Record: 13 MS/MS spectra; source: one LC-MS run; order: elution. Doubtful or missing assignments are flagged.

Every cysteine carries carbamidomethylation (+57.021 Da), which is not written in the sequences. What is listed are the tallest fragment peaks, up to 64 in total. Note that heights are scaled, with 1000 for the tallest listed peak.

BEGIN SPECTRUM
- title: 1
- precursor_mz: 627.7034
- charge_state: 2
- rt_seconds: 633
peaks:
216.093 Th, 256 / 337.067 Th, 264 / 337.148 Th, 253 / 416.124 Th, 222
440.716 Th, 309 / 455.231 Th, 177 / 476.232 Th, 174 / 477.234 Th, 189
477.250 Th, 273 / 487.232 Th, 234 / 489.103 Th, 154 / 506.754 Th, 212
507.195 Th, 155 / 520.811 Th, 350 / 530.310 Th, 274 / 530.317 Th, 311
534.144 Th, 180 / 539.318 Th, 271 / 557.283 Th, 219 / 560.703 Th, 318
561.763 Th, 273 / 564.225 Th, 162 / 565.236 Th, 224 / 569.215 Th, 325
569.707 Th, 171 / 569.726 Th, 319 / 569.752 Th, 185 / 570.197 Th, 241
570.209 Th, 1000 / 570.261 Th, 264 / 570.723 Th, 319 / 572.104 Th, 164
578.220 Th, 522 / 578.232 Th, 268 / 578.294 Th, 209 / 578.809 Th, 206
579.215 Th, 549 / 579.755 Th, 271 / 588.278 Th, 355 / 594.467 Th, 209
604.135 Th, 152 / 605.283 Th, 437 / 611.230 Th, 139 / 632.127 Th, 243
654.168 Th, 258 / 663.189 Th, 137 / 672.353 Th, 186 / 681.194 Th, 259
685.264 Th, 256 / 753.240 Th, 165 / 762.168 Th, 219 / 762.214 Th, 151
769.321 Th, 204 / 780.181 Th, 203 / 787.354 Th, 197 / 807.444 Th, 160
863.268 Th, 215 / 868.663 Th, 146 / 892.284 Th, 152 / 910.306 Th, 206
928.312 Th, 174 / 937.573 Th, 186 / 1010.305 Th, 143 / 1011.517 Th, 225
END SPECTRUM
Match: M[Oxidation]PT[Phospho]QS[Phospho]EEEK
Posterior probability: 30%
Also possible: none in contention
Peak annotations:
* 1010.305 = y7

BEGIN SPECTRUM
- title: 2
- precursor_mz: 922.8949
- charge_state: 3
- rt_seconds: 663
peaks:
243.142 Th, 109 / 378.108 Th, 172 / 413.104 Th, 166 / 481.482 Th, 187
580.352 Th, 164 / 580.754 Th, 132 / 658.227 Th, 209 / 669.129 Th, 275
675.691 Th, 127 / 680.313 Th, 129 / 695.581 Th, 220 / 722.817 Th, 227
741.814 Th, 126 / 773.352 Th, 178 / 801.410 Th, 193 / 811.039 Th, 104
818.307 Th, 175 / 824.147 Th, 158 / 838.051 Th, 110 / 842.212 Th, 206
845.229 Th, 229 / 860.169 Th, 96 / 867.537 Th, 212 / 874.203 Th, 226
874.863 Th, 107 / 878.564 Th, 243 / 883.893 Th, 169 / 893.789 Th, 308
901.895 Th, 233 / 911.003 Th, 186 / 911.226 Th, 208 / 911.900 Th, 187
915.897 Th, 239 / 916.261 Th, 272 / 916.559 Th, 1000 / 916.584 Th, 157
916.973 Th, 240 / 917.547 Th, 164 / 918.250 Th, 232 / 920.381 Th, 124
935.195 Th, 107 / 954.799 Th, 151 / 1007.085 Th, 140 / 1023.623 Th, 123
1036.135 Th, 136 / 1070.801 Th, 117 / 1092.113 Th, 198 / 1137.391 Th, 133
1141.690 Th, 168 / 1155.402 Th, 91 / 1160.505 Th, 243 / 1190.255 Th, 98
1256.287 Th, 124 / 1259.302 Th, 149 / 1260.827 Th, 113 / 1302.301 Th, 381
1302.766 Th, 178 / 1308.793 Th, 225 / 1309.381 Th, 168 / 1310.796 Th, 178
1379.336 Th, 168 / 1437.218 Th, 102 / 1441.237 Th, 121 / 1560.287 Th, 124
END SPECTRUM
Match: unassigned

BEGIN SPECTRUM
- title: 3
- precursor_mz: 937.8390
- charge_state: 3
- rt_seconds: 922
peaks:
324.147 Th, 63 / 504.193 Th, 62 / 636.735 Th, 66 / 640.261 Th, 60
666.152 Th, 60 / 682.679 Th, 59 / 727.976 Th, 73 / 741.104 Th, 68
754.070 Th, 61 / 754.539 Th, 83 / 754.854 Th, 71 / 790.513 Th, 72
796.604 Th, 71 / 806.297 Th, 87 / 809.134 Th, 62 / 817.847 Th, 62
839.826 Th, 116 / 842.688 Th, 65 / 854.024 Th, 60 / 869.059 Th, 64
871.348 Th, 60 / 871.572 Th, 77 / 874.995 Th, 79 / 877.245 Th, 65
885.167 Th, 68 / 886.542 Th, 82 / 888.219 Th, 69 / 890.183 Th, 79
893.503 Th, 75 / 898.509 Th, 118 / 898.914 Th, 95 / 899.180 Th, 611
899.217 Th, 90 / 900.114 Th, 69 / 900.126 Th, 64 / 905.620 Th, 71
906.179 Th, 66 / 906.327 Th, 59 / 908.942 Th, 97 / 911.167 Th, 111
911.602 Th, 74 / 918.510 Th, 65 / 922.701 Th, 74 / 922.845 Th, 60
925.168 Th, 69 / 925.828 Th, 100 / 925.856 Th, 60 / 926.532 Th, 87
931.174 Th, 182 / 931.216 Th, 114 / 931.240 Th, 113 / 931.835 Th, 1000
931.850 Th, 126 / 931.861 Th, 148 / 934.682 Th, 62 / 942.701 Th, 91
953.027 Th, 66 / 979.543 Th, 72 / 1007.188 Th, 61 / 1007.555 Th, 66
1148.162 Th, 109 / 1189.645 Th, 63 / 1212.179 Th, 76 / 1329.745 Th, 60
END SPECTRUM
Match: LSAQIQEHRSLLDGSGLVGYAQEVLK
Posterior probability: 45%
Also possible: none in contention
Peak annotations:
* 931.835 = precursor-H2O+++
* 953.027 = b18++

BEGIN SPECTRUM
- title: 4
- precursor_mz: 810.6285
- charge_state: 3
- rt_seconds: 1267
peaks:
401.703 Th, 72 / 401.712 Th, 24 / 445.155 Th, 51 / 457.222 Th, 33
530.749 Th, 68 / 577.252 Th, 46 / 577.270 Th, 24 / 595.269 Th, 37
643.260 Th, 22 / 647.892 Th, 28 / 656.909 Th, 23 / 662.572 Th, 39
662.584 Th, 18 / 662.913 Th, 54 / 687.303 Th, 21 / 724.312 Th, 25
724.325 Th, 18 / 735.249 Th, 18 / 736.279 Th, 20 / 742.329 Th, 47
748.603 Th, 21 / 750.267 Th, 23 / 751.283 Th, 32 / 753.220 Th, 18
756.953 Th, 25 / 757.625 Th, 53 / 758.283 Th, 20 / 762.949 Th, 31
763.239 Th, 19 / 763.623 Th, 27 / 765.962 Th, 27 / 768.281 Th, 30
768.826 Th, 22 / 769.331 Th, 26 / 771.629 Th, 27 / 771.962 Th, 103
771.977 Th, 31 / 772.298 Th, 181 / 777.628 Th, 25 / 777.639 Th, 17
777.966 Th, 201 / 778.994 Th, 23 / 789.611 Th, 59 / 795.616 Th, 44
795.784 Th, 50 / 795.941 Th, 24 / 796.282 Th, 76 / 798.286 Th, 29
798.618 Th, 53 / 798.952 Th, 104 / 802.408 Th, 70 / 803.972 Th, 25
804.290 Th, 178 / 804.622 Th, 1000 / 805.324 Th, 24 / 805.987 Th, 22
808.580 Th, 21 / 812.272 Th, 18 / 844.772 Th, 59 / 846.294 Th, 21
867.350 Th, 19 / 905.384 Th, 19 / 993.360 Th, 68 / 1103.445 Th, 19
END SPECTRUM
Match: not identified

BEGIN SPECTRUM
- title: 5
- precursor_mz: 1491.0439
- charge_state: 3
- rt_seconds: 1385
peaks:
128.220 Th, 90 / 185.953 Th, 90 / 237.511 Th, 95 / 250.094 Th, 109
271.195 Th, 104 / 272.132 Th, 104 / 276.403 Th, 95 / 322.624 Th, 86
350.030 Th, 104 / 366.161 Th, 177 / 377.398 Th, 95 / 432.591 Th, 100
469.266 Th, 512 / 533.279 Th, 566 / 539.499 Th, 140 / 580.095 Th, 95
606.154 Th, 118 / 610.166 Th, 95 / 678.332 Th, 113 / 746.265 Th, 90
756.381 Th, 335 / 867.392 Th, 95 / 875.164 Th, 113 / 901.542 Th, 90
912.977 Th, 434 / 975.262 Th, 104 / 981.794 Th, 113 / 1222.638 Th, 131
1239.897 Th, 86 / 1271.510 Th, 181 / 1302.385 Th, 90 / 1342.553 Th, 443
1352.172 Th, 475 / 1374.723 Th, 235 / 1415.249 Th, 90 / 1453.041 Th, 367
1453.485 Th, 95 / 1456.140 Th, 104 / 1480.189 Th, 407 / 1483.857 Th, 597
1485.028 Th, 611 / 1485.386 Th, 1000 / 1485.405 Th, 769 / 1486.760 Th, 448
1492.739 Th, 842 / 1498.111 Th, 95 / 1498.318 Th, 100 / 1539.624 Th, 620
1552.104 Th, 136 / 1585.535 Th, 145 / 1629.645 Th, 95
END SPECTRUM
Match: none found

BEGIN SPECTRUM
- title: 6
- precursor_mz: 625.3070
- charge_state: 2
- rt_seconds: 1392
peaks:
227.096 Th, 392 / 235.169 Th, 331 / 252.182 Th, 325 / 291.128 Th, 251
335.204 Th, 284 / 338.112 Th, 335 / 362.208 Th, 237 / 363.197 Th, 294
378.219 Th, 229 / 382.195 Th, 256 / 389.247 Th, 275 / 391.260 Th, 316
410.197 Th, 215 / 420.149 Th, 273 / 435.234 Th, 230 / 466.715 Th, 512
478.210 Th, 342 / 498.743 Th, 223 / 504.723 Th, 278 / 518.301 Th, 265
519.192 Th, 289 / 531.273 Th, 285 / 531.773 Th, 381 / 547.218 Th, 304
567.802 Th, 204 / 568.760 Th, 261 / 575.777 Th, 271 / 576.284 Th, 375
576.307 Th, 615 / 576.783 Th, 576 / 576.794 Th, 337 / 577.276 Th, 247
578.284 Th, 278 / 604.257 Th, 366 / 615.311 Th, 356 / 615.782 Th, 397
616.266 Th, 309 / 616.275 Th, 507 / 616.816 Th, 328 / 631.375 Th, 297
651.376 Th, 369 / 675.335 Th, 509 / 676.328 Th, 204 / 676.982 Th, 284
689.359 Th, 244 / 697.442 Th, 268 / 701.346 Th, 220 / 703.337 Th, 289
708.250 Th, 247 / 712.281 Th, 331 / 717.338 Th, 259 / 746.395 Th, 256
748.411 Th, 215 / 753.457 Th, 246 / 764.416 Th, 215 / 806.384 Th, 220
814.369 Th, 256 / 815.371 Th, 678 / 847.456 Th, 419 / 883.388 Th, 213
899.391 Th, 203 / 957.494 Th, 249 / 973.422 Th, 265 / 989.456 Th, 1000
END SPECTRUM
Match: LFGQESGPSAEK
Posterior probability: 80%
Also possible: none in contention
Peak annotations:
* 989.456 = y10
* 466.715 = y9++
* 675.335 = y7
* 531.273 = y5
* 568.760 = y11++

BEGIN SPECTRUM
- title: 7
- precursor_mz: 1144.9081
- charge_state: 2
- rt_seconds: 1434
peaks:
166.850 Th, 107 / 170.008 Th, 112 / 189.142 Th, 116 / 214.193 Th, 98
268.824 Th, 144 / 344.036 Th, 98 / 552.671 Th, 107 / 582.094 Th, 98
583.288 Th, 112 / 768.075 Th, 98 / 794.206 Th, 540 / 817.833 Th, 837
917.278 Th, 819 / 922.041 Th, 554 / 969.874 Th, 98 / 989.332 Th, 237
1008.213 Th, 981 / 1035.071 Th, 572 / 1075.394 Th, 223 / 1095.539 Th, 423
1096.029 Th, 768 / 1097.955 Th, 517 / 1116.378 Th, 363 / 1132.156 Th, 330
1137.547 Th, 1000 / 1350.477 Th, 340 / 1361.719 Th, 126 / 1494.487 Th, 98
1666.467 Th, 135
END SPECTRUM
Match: no peptide assigned

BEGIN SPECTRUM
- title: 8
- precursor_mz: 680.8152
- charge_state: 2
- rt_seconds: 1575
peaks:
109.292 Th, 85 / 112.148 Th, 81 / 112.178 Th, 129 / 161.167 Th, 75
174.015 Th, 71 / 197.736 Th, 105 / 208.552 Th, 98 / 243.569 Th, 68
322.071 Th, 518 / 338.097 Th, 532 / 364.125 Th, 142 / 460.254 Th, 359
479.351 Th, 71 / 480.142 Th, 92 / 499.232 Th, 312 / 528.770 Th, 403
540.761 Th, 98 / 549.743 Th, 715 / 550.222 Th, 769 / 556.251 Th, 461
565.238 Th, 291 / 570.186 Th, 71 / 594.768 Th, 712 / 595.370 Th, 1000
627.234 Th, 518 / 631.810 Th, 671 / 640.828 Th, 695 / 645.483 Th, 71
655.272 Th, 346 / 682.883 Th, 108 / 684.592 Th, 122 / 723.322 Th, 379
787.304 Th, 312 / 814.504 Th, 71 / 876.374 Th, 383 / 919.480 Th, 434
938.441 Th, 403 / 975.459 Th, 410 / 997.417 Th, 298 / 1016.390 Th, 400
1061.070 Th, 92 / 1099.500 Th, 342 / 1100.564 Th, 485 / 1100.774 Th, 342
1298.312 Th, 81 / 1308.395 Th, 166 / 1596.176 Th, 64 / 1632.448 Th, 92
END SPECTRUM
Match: no confident match

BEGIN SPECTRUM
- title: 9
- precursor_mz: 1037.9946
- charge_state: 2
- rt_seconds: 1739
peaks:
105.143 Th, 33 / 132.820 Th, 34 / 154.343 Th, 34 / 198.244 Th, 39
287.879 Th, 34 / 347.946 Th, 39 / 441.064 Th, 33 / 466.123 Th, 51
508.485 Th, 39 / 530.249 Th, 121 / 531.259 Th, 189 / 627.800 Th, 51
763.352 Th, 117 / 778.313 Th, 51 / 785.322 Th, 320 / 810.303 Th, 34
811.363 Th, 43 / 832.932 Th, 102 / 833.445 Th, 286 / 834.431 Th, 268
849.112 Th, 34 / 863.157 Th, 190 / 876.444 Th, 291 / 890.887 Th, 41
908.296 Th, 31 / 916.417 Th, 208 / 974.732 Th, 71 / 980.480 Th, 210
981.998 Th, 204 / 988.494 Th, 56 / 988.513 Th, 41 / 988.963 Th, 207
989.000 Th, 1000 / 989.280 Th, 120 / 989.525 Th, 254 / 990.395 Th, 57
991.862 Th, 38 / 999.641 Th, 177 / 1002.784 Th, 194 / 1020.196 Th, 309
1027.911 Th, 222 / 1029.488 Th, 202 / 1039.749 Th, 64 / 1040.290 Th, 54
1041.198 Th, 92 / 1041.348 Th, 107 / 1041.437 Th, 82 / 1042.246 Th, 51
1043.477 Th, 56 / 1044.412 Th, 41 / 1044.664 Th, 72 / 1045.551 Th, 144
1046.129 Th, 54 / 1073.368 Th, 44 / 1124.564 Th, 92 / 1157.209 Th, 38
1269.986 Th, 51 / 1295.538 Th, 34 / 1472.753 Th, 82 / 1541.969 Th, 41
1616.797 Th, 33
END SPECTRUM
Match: unknown

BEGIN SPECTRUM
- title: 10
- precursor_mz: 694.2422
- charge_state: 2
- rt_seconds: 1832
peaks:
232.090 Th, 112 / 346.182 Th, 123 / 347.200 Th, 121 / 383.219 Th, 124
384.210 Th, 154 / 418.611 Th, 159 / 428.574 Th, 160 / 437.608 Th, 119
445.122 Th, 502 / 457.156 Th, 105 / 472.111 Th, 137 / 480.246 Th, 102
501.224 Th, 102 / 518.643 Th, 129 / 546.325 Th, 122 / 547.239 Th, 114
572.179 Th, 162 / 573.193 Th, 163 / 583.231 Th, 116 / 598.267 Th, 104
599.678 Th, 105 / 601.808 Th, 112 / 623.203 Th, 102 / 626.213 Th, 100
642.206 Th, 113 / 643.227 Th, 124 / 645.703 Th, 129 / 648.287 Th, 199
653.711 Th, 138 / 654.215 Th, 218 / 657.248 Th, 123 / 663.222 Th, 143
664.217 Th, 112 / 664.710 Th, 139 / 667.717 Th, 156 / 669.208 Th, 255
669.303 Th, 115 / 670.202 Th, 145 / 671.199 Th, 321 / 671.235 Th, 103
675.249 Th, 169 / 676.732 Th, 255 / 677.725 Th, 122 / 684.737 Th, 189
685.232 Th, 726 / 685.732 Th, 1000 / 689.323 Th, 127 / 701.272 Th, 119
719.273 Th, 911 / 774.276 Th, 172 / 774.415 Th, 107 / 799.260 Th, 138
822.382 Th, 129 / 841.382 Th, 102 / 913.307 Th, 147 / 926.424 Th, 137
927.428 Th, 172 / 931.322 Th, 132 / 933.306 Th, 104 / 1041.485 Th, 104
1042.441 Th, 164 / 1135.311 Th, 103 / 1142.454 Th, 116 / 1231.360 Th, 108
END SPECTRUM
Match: none found

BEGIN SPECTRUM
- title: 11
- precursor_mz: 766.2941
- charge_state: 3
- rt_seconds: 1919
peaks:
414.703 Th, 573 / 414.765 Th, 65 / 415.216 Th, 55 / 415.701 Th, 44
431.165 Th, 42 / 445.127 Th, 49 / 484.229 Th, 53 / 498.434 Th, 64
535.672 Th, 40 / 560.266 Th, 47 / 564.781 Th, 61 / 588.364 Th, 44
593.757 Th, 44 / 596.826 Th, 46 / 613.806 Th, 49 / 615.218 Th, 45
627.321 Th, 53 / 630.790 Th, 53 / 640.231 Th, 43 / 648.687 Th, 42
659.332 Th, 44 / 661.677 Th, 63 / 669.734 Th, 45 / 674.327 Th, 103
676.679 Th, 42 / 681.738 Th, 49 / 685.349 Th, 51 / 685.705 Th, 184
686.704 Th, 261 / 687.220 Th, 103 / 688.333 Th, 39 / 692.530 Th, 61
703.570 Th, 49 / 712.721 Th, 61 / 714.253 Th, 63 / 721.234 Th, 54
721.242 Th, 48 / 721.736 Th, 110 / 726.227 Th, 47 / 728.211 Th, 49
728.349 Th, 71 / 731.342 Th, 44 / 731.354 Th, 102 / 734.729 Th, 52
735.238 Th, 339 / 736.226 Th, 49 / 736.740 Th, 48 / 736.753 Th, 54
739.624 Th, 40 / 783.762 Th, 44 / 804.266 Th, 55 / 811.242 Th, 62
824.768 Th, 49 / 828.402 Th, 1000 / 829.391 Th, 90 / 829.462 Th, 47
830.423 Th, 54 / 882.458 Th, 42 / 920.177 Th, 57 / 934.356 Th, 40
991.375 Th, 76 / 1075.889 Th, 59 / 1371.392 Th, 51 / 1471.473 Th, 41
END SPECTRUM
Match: unassigned

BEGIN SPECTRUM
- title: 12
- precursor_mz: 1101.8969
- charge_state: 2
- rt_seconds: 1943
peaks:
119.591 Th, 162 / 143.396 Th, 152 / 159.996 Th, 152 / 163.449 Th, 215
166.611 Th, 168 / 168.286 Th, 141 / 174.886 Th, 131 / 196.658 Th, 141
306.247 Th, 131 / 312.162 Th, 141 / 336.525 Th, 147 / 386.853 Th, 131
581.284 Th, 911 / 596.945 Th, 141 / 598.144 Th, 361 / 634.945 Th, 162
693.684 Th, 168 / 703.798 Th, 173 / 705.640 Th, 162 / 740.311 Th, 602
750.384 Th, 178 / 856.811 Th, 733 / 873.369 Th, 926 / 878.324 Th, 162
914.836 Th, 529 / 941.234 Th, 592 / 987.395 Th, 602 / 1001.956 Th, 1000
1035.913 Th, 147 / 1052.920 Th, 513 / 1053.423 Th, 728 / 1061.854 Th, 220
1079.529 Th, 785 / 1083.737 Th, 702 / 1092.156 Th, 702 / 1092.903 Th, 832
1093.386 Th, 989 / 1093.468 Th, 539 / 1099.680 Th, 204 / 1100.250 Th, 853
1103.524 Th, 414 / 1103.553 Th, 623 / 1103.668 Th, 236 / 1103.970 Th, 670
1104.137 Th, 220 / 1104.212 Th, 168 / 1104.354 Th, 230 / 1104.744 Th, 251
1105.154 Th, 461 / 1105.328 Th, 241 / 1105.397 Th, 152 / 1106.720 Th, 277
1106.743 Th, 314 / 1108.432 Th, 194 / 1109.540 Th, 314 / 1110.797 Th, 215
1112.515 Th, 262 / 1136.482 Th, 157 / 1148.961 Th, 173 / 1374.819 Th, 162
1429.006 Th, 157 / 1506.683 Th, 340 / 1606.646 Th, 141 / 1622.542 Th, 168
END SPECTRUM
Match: unassigned

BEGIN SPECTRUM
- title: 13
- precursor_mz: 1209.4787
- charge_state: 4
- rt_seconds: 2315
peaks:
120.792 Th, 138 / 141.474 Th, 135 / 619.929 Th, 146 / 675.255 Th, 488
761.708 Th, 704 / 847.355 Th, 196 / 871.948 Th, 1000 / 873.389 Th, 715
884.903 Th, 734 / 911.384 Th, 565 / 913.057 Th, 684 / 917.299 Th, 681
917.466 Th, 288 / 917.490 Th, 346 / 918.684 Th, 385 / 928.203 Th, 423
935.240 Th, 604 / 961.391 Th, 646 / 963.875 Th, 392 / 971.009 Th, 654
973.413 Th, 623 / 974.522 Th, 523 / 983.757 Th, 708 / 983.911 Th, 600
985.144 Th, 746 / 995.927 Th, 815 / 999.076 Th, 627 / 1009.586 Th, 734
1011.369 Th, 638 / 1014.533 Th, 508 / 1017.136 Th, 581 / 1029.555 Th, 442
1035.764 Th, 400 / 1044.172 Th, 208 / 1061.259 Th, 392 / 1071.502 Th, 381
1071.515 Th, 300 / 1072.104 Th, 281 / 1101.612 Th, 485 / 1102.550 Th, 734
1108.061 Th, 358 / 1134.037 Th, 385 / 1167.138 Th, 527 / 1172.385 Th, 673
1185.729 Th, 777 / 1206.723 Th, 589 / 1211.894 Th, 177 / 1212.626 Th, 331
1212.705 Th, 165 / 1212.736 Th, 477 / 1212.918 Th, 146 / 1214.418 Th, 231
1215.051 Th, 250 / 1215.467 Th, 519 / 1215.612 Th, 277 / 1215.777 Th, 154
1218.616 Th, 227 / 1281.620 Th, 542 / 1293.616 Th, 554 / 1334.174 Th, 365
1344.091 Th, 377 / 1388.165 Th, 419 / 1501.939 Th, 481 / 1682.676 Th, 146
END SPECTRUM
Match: no peptide assigned

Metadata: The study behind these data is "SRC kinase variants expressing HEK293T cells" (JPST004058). Biological source: Homo sapiens. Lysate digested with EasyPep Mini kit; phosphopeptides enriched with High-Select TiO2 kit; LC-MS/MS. Digested with trypsin.